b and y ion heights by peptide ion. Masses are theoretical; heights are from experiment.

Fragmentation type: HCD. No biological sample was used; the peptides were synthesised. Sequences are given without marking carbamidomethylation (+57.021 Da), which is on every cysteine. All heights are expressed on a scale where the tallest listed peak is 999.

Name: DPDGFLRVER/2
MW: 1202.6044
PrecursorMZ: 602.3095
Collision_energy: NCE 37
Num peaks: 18
175.119 192 y1
213.087 54 b2
304.162 20 y2
328.114 17 b3
336.711 5 y5++
385.135 11 b4
403.230 43 y3
410.245 7 y6++
438.756 890 y7++
496.270 43 y8++
532.204 8 b5
544.796 999 y9++
559.331 3 y4
672.415 4 y5
801.389 3 b7
876.505 8 y7
991.532 4 y8
1029.500 9 b9

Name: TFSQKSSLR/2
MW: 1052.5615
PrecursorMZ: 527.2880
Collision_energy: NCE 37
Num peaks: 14
175.119 325 y1
249.123 287 b2
288.203 26 y2
295.685 31 y5++
336.155 57 b3
359.714 15 y6++
375.235 92 y3
403.230 262 y7++
462.267 581 y4
476.764 161 y8++
590.362 607 y5
718.421 233 y6
805.453 999 y7
952.521 29 y8

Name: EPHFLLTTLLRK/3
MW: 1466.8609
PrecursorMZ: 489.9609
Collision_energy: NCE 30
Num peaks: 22
147.113 107 y1
208.653 23 y3++
227.103 23 b2
265.195 155 y4++
303.214 93 y2
315.719 258 y5++
364.162 25 b3
366.242 290 y6++
416.298 714 y3
422.784 35 y7++
511.230 39 b4
529.382 814 y4
552.861 134 y9++
621.390 211 y10++
624.314 143 b5
630.430 999 y5
731.477 619 y6
737.398 96 b6
838.446 26 b7
844.561 125 y7
957.646 55 y8
1104.714 35 y9

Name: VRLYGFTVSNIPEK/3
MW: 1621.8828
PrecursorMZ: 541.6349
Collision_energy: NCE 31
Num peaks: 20
147.113 127 y1
187.108 11 y3++
256.177 14 b2
276.155 31 y2
369.261 27 b3
373.208 999 y3
393.721 18 y7++
419.235 89 b7++
444.245 10 y8++
486.292 98 y4
532.324 61 b4
589.346 370 b5
600.335 122 y5
687.367 983 y6
736.414 490 b6
786.436 315 y7
837.462 424 b7
887.483 135 y8
936.530 47 b8
1137.605 43 b10

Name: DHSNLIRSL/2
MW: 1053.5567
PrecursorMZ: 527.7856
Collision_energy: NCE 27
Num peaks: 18
110.071 24 imm H
132.102 7 y1
219.134 18 y2
253.093 927 b2
340.125 135 b3
375.235 140 y3
418.722 129 b7++
454.168 56 b4
462.238 124 b8++
470.272 349 y8++
488.319 170 y4
567.252 100 b5
601.403 99 y5
680.336 57 b6
715.446 296 y6
802.478 999 y7
836.437 6 b7
923.469 5 b8

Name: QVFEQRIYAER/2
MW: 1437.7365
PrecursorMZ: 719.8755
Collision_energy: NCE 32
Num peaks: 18
175.119 999 y1
228.134 254 b2
304.162 90 y2
375.199 194 y3
375.203 194 b3
468.257 738 y7++
504.245 37 b4
538.262 277 y4
606.312 75 y9++
651.346 298 y5
655.846 80 y10++
788.405 67 b6
935.506 58 y7
1064.548 50 y8
1064.552 50 b8
1135.589 85 b9
1211.617 54 y9
1264.632 490 b10

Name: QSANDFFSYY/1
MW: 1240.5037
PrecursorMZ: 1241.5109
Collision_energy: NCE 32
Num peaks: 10
182.081 151 y1
216.098 982 b2
287.135 522 b3
345.145 834 y2
401.178 478 b4
516.205 999 b5
579.245 188 y4
663.273 832 b6
810.342 350 b7
897.374 205 b8

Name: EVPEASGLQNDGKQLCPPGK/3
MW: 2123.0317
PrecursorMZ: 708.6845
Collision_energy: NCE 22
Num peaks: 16
147.113 21 y1
229.118 120 b2
398.240 63 y4
492.768 21 y9++
558.270 21 y5
607.303 27 y11++
671.333 26 y12++
671.354 26 y6
756.385 83 y14++
783.388 301 b8
783.892 143 b15++
799.901 159 y15++
835.420 276 y16++
899.941 116 y17++
948.468 999 y18++
960.960 76 b18++

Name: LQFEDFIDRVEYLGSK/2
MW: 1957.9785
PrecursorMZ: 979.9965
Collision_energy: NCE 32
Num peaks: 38
147.113 244 y1
234.145 327 y2
242.150 999 b2
291.166 763 y3
389.218 150 b3
404.250 356 y4
476.267 21 y8++
518.261 34 b4
567.314 281 y5
582.788 21 b9++
632.322 21 b10++
633.288 69 b5
663.856 111 y11++
696.356 97 y6
696.843 51 b11++
721.370 63 y12++
778.375 26 b12++
780.356 40 b6
785.891 30 y13++
795.425 38 y7
859.425 221 y14++
893.440 18 b7
906.944 10 b15++
923.455 118 y15++
951.526 227 y8
1066.553 128 y9
1164.568 57 b9
1179.637 105 y10
1263.637 41 b10
1326.705 175 y11
1392.679 223 b11
1441.732 152 y12
1555.743 108 b12
1570.775 116 y13
1668.827 97 b13
1717.843 236 y14
1725.848 65 b14
1812.880 23 b15